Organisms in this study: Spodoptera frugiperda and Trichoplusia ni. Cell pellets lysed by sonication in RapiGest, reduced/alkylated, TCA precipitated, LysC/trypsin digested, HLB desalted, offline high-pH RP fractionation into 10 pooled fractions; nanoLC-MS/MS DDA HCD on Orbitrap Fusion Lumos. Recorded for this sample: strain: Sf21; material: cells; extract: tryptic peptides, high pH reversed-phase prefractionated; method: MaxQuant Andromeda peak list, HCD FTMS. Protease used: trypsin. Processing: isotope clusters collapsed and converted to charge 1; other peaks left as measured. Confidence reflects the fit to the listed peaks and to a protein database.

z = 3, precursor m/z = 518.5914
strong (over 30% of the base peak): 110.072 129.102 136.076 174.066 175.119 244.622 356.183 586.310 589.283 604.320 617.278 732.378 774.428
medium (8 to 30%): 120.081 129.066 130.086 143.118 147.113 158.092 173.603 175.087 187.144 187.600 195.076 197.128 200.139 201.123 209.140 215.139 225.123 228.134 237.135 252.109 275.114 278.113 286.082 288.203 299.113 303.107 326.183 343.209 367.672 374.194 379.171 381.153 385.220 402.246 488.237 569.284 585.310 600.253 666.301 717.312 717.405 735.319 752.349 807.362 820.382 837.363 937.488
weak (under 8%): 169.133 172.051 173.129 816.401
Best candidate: HVHNEYGLW[+15.9949]NIR (good)
PTMs: oxidation on W9; Intensity explained: 60%; Bonds covered: 10 of 11; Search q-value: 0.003; Observed mass: 1552.752 Da; Order not shown by the fragments: H1-V2
What each peak is:
y1	175.119
y2	288.203
y3	402.246
y4	604.320
y5	717.405
y6	774.428
y7	937.488
b2	237.135
b3	374.194
b3^2	187.600
b4	488.237
b4^2	244.622
b5	617.278
b7	837.363
y1-17	158.092
y3-17	385.220
y4-18	586.310
b3-18	356.183
b5-17	600.253
a2	209.140
a5	589.283
int. NI-28	200.139
int. NI	228.134
int. HN	252.109
int. HNE	381.153
immonium H	110.072
immonium Y	136.076